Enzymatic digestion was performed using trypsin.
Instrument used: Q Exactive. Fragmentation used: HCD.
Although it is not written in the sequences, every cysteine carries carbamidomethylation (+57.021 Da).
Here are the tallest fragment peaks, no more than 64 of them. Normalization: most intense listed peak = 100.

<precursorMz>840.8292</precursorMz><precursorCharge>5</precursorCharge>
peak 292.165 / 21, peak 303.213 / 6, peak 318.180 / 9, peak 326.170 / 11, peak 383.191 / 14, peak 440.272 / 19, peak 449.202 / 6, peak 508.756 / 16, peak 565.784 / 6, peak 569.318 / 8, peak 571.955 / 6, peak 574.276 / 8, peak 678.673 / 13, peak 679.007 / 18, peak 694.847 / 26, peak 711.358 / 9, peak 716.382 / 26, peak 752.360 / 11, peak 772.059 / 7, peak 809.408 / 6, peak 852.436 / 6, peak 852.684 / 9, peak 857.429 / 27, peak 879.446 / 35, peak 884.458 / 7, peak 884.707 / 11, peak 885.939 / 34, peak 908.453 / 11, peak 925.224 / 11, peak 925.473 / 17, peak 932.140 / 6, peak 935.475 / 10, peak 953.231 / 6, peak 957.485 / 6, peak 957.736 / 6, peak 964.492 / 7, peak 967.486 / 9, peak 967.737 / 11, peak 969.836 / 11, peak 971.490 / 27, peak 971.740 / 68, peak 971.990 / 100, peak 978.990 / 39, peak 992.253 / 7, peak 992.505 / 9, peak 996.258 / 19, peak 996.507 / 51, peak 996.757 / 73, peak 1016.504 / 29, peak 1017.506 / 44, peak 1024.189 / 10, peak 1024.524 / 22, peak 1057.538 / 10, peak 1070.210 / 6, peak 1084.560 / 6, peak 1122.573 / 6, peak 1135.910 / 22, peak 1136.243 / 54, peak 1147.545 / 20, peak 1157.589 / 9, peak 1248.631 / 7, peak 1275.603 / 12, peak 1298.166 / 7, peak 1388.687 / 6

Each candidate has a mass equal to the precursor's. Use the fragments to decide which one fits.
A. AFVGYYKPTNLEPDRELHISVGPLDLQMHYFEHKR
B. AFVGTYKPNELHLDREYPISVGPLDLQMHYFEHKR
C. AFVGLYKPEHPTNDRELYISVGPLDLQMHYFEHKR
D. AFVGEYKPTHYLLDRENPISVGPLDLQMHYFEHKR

Candidate D.

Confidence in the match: 0.99
Fragment matches: 292.165 [int(YK)], 303.213 [y2], 318.180 [b3], 326.170 [int(PLD)], 383.191 [int(GPLD)], 440.272 [y3], 449.202 [int(VGEY)], 508.756 [y7^2+], 565.784 [b10^2+], 569.318 [y4], 571.955 [y13^3+], 574.276 [y8^2+], 678.673 [b17^3+], 679.007 [b17^3+ M+1], 694.847 [y10^2+], 716.382 [y5], 752.360 [y11^2+], 857.429 [y13^2+], 879.446 [y6], 885.939 [y14^2+], 932.140 [y23^3+], 935.475 [y15^2+], 969.836 [y24^3+], 978.990 [y16^2+], 1016.504 [y7], 1017.506 [b17^2+], 1024.189 [y25^3+], 1024.524 [y25^3+ M+1], 1122.573 [b19^2+], 1135.910 [y28^3+], 1136.243 [y28^3+ M+1], 1147.545 [y8], 1275.603 [y9], 1388.687 [y10]